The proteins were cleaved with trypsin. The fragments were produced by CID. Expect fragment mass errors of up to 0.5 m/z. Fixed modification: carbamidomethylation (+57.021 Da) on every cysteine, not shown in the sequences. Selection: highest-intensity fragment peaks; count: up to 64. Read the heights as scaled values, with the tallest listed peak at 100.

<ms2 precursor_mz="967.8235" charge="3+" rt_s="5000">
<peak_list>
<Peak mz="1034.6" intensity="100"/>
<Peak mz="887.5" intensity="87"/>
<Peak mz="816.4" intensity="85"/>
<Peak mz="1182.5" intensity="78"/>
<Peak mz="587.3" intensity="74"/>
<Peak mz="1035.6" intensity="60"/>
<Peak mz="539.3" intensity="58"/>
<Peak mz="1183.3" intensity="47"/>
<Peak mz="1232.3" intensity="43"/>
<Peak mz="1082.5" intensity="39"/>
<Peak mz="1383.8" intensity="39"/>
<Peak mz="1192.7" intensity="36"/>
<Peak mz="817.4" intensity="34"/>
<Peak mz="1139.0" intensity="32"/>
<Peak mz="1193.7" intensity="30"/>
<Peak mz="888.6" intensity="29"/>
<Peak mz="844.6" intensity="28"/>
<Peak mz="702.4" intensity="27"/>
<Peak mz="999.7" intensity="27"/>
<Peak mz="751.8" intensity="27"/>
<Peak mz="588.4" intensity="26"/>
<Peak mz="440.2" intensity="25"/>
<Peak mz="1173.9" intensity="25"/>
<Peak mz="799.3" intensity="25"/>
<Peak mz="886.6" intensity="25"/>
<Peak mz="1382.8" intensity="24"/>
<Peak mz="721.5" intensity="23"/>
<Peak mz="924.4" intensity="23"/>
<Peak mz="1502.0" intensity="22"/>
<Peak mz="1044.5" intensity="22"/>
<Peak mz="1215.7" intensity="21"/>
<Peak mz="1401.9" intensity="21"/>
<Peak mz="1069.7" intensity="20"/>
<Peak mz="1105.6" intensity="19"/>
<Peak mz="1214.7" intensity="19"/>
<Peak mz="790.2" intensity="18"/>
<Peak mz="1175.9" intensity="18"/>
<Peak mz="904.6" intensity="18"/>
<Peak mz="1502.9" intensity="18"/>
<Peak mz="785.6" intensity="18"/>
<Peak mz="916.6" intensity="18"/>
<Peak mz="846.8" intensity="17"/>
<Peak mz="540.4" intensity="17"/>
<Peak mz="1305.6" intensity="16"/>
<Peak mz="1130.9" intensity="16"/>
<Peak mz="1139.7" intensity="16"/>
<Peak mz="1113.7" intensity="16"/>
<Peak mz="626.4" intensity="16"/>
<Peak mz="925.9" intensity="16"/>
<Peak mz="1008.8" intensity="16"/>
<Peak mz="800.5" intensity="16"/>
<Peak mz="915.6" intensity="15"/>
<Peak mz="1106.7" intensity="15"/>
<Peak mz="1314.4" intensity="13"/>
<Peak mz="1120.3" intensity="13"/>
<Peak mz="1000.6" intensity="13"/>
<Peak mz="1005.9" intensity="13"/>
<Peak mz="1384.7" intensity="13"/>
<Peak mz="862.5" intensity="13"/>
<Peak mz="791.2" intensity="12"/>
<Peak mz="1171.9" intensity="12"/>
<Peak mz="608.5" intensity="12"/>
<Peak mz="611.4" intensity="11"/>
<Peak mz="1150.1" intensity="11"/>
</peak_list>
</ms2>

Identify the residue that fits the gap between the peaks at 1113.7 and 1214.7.
The gap amounts to 101.0; the matching residue is threonine (T) at residue mass 101.0.

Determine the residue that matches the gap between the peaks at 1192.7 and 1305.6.
They sit 112.9 apart, and that matches leucine or isoleucine (L/I) (residue mass 113.1).

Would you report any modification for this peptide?
Yes. Reportable: cyclisation to pyroglutamate on the N-terminus and oxidation on M8.

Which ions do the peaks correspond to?
* 587.3 = y5
* 702.4 = y6
* 816.4 = y7
* 887.5 = y8
* 1034.6 = y9
* 1105.6 = y10
* 1192.7 = y11
* 1305.6 = y12
* 1502.0 = y14
* 751.8 = y14++
* 844.6 = y15++
* 1008.8 = y18++
* 1082.5 = y19++
* 1139.0 = y20++
* 1182.5 = y21++
* 440.2 = b4
* 539.3 = b5
* 626.4 = b6
* 886.6 = b8
* 1113.7 = b10
* 1214.7 = b11
* 721.5 = b7-H2O
* 1382.8 = b12-H2O
* 1383.8 = b12-NH3
* 790.2 = b14-H2O++
* 540.4 = b5 M+1
* 588.4 = y5 M+1
* 817.4 = y7 M+1
* 888.6 = y8 M+1
* 1035.6 = y9 M+1
* 1106.7 = y10 M+1
* 1193.7 = y11 M+1
* 1384.7 = b12-NH3 M+1
* 1502.9 = y14 M+1

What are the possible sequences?
[-17.0265]-QTVQVSLM[+15.9949]LNTWPVISAFANDPDVTR
Chance of being right: 0.99
Lower-ranked matches: none found

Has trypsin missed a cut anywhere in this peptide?
There are none.

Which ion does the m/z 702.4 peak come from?
What appears at m/z 702.4 is y6, namely the last 6 residues (DPDVTR), charge 1+.

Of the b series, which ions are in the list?
b4, b5, b6, b8, b10 and b11.

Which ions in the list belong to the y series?
y5, y6, y7, y8, y9, y10, y11, y12, y14, y15, y18, y19, y20 and y21.